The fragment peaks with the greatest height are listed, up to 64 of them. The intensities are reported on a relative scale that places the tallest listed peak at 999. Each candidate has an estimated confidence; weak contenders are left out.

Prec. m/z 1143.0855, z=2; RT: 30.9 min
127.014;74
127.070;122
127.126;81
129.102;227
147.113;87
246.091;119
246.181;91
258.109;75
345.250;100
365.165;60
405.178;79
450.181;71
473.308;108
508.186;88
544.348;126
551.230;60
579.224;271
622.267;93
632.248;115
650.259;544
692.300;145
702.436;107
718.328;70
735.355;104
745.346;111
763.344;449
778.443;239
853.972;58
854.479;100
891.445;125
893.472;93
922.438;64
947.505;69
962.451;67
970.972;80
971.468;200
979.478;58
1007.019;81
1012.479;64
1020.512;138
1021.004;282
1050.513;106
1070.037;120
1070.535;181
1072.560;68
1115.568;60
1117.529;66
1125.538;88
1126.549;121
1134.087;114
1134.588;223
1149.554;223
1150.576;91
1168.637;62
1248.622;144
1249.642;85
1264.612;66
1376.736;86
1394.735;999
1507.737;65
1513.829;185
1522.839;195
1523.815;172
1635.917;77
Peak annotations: 147.113 [y1+] | 246.181 [y2+] | 345.250 [y3+] | 473.308 [y4+] | 544.348 [y5+] | 778.443 [y7+] | 893.472 [y8+] | 1168.637 [y10+] | 1394.735 [y12+] | 1522.839 [y13+] | 1635.917 [y14+] | 853.972 [y15++] | 246.091 [b3+] | 450.181 [b5+] | 579.224 [b6+] | 650.259 [b7+] | 763.344 [b8+] | 891.445 [b9+] | 1117.529 [b11+] | 1264.612 [b12+] | 1507.737 [b14+] | 970.972 [b18++] | 1020.512 [b19++] | 1070.037 [b20++] | 129.102 [y1-H2O+] | 1376.736 [y12-H2O+] | 632.248 [b7-H2O+] | 745.346 [b8-H2O+] | 971.468 [b10-NH3+] | 962.451 [b18-NH3++] | 551.230 [a6+] | 622.267 [a7+] | 735.355 [a8+] | 1134.087 [precursor-H2O++] | 1134.588 [precursor-NH3++] | 258.109 [int. GEA] | 405.178 [int. FGEA] | 854.479 [y15++ M+1] | 1070.535 [b20++ M+1]
Peptide matches:
  AACFGEALKPEFKDYAAQVVK (confidence 99%)
Chemical formula: C105H161N25O30S
Precursor mass error: +0.1 ppm
Share of listed intensity explained: 70%
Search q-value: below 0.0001
Protein: Serine hydroxymethyltransferase (glyA, B2UM06)
Protein positions: 416-436
Protein's organism: Akkermansia muciniphila
Precursor neutral mass: 2284.156 Da

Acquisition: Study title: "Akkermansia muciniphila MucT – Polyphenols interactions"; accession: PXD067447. In terms of species, the sample is from Akkermansia muciniphila ATCC BAA-835. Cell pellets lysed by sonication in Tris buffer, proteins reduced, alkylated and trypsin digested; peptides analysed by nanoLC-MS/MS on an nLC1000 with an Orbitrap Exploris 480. The digest was prepared with trypsin. Acquisition: HCD on Orbitrap Exploris 480.